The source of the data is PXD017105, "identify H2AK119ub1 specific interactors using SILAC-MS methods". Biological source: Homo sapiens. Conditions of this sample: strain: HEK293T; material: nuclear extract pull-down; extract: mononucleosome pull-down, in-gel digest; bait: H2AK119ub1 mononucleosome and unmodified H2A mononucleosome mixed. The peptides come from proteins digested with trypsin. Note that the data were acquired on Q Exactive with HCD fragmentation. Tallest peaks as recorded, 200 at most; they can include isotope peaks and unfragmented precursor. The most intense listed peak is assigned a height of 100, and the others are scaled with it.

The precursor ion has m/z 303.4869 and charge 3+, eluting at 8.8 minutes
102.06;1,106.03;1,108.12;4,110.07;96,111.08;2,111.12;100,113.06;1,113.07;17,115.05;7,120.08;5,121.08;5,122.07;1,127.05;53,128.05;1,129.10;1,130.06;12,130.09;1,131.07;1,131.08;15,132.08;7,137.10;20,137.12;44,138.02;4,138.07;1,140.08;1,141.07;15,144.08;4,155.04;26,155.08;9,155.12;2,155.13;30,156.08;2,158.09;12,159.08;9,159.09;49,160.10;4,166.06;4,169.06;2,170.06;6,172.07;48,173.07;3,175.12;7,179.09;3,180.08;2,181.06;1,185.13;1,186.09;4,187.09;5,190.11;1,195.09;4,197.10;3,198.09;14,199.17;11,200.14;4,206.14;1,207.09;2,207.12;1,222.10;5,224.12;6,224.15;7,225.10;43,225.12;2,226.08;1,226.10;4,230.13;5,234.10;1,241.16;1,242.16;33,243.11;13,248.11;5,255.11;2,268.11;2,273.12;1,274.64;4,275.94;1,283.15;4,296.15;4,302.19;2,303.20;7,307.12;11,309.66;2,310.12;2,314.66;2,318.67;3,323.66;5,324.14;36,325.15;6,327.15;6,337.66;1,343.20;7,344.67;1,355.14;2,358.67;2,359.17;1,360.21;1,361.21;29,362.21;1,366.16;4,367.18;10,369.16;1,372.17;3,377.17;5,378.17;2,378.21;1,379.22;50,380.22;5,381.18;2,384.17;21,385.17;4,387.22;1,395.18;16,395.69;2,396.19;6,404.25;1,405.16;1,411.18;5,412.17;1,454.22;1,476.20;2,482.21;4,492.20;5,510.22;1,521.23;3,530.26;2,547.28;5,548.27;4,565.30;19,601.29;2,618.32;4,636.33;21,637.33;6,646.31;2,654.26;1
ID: TGNAWHSK[Label:13C(6)15N(2)] [99%]
Elemental formula: C33[13C]6H57N11[15N]2O12
Error: -0.3 ppm
Explained intensity: 45%
Bond coverage: 6 of 7
Protein: Poly [ADP-ribose] polymerase 1 (PARP1, P09874)
Location: 622-629
Taxon: Homo sapiens
Observed mass: 907.439 Da
Order not fixed by the main ion series: T1-G2
Marked peaks:
  110.07 imm(H)
  111.08 imm(H) 13C
  113.07 y2-NH3++
  131.08 a2
  137.12 y1-H2O
  141.07 b2-H2O
  155.13 y1
  159.08 b2
  159.09 imm(W)
  160.10 imm(W) 13C
  190.11 y3++
  224.15 y2-H2O
  242.16 y2
  243.11 internal-GNA
  255.11 b3-H2O
  273.12 b3
  274.64 y4-NH3++
  283.15 y4++
  309.66 y5-H2O++
  318.67 y5++
  361.21 y3-H2O
  362.21 y3-H2O 13C
  367.18 y6-NH3++
  379.22 y3
  380.22 y3 13C
  395.18 internal-AWH
  395.69 y7-NH3++
  396.19 internal-AWH 13C
  411.18 internal-WHS
  482.21 internal-AWHS
  547.28 y4-H2O
  548.27 y4-NH3
  565.30 y4
  618.32 y5-H2O
  636.33 y5
  637.33 y5 13C